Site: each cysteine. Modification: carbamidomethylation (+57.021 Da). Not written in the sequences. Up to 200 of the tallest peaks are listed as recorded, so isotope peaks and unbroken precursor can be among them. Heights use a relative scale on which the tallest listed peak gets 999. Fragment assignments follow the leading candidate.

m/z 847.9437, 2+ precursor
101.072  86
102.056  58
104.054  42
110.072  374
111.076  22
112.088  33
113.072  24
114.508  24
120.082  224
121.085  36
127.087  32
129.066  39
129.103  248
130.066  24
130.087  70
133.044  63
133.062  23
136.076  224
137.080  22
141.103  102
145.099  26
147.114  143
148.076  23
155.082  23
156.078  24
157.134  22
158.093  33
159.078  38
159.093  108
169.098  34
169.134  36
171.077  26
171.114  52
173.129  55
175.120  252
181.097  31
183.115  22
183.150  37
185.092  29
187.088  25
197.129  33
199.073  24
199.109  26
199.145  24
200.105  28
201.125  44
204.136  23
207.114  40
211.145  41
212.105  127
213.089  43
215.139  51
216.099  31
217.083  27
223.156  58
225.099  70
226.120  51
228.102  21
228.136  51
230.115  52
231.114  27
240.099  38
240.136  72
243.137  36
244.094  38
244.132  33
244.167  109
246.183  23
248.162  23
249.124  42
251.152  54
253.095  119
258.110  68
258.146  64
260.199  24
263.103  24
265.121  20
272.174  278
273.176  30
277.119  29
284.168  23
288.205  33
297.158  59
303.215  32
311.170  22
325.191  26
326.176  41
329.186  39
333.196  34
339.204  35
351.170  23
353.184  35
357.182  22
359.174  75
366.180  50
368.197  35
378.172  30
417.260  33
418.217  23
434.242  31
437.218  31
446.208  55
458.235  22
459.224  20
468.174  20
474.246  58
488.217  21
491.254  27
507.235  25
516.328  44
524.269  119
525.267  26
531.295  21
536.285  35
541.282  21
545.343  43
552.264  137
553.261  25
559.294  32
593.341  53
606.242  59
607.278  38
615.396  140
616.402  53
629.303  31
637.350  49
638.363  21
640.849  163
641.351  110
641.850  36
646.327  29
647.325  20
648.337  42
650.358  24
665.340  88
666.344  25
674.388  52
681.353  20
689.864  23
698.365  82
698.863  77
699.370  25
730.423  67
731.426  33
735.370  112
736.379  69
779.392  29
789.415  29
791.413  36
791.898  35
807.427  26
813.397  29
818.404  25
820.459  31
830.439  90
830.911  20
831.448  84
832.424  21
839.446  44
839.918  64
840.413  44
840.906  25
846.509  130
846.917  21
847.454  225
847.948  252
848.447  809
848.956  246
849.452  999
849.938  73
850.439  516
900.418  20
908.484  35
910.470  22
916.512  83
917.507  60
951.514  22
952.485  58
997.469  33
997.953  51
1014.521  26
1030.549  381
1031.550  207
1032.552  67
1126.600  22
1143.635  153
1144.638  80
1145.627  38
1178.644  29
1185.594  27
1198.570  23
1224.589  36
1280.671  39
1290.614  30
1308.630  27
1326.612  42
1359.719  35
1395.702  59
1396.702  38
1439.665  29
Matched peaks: immonium H (110.072), immonium H M+1 (111.076), immonium R-NH3 (112.088), y1-NH3 (158.093), immonium W (159.093), y1 (175.120), a2 (272.174), a2 M+1 (273.176), y2 (303.215), internal DHI (366.180), y3 (417.260), y4 (516.328), b4 (552.264), y5 (615.396), y5 M+1 (616.402), a5 (637.350), y10++ (640.849), y10++ M+1 (641.351), y10++ M+2 (641.850), b5 (665.340), b5 M+1 (666.344), y11++ (698.365), y11++ M+1 (698.863), y11++ M+2 (699.370), y6 (730.423), y6 M+1 (731.426), b6 (779.392), y12++ (791.413), precursor-NH3++ (839.446), precursor++ (847.948), y7 (916.512), y7 M+1 (917.507), y8 (1030.549), y8 M+1 (1031.550), y8 M+2 (1032.552), y9-NH3 (1126.600), y9 (1143.635), y9 M+1 (1144.638), y11 (1395.702), y11 M+1 (1396.702)
Candidate: LWDHINWDVVNKR
Reliability: secure
Other candidates: -
Mods: none
Share of listed intensity explained: 29%
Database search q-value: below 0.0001
Stretches of unproven order: none

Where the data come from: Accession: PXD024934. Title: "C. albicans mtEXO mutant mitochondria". This sample is of Candida albicans origin. The protease here was trypsin. Instrument: LTQ Orbitrap Elite, HCD.